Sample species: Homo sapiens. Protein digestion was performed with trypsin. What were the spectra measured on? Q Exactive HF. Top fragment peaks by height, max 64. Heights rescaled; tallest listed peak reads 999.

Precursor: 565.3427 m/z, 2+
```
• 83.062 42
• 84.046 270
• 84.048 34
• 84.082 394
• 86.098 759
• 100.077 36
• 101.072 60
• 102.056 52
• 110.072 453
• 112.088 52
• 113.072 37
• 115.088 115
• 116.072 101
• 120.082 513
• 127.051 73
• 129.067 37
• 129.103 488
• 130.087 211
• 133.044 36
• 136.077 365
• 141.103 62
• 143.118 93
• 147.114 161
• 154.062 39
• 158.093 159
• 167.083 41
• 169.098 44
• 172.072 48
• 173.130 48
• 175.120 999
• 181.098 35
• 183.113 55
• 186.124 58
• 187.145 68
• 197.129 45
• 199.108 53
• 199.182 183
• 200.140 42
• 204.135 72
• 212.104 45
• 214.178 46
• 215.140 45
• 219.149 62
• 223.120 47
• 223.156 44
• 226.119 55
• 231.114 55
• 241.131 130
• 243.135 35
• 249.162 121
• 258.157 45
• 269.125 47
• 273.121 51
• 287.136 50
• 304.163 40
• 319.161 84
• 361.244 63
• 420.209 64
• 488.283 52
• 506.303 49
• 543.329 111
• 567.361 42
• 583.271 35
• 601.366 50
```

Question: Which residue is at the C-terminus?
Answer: Arginine (R).

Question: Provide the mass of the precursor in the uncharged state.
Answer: Result 1128.671 Da; calc: (m/z − 1.00728) × 2.

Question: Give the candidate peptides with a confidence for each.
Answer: TRGTLLALER [0.98]

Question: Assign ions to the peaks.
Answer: immonium E-H2O at 84.046 | immonium L/I at 86.098 | immonium E at 102.056 | immonium R-NH3 at 112.088 | y1-NH3 at 158.093 | y1 at 175.120 | b2-NH3 at 241.131 | b2 at 258.157 | y2-NH3 at 287.136 | y2 at 304.163 | y4 at 488.283 | y9-NH3 2+ at 506.303 | y5 at 601.366

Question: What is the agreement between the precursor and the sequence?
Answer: The m/z should be 565.3380 in theory, so the error is +8.3 ppm.

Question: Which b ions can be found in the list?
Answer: b2.